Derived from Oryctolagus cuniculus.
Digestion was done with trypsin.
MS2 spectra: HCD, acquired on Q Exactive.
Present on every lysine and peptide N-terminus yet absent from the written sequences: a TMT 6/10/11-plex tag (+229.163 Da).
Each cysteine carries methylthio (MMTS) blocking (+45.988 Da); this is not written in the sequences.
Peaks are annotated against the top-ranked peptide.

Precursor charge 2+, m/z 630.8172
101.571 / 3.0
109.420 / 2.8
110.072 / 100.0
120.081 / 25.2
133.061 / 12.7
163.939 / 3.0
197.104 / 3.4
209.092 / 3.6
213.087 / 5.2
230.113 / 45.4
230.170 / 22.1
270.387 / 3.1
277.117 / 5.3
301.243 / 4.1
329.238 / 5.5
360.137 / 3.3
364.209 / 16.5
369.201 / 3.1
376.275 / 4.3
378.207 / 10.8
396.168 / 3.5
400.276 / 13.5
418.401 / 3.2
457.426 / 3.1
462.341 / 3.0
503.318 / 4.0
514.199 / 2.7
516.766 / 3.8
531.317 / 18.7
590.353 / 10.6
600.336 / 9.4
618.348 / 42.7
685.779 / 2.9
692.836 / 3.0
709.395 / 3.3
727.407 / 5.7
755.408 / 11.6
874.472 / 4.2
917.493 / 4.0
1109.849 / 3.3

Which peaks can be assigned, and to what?
133.061 (y1); 230.113 (y2); 329.238 (b1); 400.276 (b2); 531.317 (b3); 618.348 (b4); 755.408 (b5); 378.207 (b5++); 213.087 (y2-NH3); 600.336 (b4-H2O); 369.201 (b5-H2O++); 301.243 (a1); 503.318 (a3); 590.353 (a4); 727.407 (a5); 277.117 (internal FE); 110.072 (Imm-H); 120.081 (Imm-F); 230.170 (intact tag)

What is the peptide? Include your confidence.
VAMSHFEPN
Conf.: 99%

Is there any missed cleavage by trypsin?
No, none.

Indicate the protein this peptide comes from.
Aconitate hydratase, mitochondrial (ACO2, G1TUX2), residues 50 to 58.

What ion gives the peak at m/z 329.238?
m/z 329.238 is b1: the first residue (V), charge 1+.

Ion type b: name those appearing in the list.
b1, b2, b3, b4 and b5.